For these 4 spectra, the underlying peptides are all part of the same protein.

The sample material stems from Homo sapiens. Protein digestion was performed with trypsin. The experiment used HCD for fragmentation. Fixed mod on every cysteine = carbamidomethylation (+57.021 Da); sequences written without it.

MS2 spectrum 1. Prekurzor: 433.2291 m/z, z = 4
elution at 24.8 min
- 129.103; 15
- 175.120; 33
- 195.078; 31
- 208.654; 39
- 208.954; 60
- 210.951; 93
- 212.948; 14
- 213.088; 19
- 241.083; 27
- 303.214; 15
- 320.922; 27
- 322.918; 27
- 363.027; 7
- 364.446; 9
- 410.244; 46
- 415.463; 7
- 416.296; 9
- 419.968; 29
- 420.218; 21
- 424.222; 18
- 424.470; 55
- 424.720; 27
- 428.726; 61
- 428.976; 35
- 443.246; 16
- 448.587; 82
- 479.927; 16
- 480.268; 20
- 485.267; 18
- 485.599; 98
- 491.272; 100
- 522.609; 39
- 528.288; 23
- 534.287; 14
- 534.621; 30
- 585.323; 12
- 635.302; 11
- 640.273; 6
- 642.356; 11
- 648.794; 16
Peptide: EEQDRLEREELKR
ID confidence: almost certain, 99%
Marked peaks:
175.120,y1
208.654,y3++
241.083,b2-H2O
303.214,y2
410.244,y9+++
416.296,y3
428.726,parent-H2O++++
428.976,parent-NH3++++
448.587,y10+++
480.268,y7++
491.272,y11+++
534.287,y12+++
640.273,b5-H2O
648.794,b10-H2O++

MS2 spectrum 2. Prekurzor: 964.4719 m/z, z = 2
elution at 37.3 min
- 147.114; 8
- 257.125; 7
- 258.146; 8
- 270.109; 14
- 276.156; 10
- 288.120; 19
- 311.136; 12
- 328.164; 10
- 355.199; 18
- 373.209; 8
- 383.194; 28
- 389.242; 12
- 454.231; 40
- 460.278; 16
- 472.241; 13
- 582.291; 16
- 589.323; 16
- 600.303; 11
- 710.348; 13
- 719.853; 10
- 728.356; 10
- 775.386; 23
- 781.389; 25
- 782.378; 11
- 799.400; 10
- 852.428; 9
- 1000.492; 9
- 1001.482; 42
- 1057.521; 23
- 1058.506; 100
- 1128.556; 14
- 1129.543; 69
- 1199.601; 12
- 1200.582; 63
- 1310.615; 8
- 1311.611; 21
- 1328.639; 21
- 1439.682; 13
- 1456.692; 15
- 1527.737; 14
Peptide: EGTLAQQAAGPQ[Deamidated]GEEALEK
ID confidence: almost certain, 99%
Marked peaks:
147.114,y1
257.125,int QQ
258.146,y2-H2O
270.109,b3-H2O
276.156,y2
288.120,b3
328.164,int AQQ
383.194,b4-H2O
389.242,y3
454.231,b5-H2O
460.278,y4
472.241,b5
582.291,b6-H2O
589.323,y5
600.303,b6
710.348,b7-H2O
719.853,y14-H2O++
728.356,b7
775.386,y7
781.389,b8-H2O
782.378,b8-NH3
799.400,b8
852.428,b9-H2O
1001.482,y9
1058.506,y10
1129.543,y11
1200.582,y12
1310.615,y13-H2O
1311.611,y13-NH3
1328.639,y13
1439.682,y14-NH3
1456.692,y14
1527.737,y15

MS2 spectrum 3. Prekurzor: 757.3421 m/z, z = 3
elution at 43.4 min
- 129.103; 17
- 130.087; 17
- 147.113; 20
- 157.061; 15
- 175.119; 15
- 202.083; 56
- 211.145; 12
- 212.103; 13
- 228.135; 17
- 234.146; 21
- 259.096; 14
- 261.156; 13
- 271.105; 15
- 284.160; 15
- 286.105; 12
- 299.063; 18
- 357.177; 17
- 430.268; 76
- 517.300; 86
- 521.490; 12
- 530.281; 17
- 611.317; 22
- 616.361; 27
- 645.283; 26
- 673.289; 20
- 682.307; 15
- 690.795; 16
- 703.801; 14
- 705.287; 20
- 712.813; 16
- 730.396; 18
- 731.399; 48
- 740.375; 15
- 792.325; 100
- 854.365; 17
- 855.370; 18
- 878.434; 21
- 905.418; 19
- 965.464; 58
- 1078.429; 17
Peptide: SNSLDDSTEEVQSM[Oxidation]DVSPVSK
ID confidence: almost certain, 99%
Marked peaks:
129.103,y1-H2O
130.087,y1-NH3
147.113,y1
202.083,b2
228.135,int VQ
234.146,y2
259.096,int EE
271.105,b3-H2O
284.160,int VSP
357.177,int EVQ
430.268,y4
517.300,y5
731.399,y7
878.434,y8
965.464,y9
1078.429,b10

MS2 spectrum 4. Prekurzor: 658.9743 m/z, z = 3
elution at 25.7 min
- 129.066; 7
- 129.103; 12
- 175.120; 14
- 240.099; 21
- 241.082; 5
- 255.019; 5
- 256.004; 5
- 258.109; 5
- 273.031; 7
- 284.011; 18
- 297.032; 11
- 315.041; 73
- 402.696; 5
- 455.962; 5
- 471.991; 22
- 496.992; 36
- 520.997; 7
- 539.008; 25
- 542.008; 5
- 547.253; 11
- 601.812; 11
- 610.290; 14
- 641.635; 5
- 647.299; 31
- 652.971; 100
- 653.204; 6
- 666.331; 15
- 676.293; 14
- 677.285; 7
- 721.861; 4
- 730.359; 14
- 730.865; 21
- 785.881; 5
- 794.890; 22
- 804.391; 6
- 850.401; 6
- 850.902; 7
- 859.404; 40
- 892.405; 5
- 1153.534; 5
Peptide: EQEEQERLEKEEQDR
ID confidence: almost certain, 99%
Marked peaks:
175.120,y1
240.099,b2-H2O
241.082,b2-NH3
258.109,b2
402.696,y6++
547.253,y4
601.812,y9++
652.971,parent-H2O+++
666.331,y10++
676.293,y5
721.861,y11-NH3++
730.359,y11++
730.865,y11++ iso1
785.881,y12-H2O++
794.890,y12++
804.391,y6
850.401,y13-H2O++
850.902,y13-NH3++
859.404,y13++
1153.534,b9-H2O

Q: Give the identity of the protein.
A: MAP7 domain-containing protein 2 (MAP7D2, Q96T17).

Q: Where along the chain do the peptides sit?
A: EGTLAQQAAGPQGEEALEK (344-362), EQEEQERLEKEEQDR (416-430), EEQDRLEREELKR (426-438), SNSLDDSTEEVQSMDVSPVSK (634-654).

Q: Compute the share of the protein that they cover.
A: 63 of 732 residues covered (9%).